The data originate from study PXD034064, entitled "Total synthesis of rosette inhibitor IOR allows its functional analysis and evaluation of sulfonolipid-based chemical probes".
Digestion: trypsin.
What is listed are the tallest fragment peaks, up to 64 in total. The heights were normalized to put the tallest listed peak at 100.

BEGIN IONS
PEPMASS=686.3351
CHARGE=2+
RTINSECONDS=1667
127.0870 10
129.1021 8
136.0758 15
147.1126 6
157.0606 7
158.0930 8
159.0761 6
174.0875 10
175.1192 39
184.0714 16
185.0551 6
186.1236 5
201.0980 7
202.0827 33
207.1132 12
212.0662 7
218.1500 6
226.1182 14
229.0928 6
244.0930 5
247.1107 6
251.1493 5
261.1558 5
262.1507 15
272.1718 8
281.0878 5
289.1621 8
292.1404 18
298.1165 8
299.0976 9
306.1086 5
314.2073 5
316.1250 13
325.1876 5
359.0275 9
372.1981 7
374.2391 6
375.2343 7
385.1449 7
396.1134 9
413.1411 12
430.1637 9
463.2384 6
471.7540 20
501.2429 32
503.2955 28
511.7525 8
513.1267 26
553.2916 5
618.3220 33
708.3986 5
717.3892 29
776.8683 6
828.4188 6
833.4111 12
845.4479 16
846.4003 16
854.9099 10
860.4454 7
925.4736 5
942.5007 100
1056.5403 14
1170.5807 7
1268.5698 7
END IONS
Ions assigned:
- 942.5007: y8
- 175.1192: y1
- 618.3220: y5
- 202.0827: b2
- 717.3892: y6
- 503.2955: y4
- 471.7540: y8++
- 845.4479: y7
- 184.0714: b2-H2O
- 262.1507: y2
- 226.1182: internal-PQ
- 1056.5403: y9
- 316.1250: b3
- 413.1411: b4-NH3
- 174.0875: a2
- 299.0976: b3-NH3
- 430.1637: b4
- 158.0930: y1-NH3
- 298.1165: b3-H2O
- 375.2343: y3
- 201.0980: internal-NN-CO
- 1170.5807: y10
- 229.0928: internal-NN
- 463.2384: y8-NH3++
- 185.0551: b2-NH3
- 828.4188: y7-NH3
- 925.4736: y8-NH3
- 325.1876: internal-PQV
- 244.0930: internal-DQ
Peptide candidates:
1. NSNNPQVDQISR (0.99)
Mass error: +1.3 ppm; Share of listed intensity explained: 61%; Bonds covered: 10 of 11; Source protein: TTC26 protein (PTSG_00565, F2TWU6); Location: 530-541; Order not shown by the fragments: N1-S2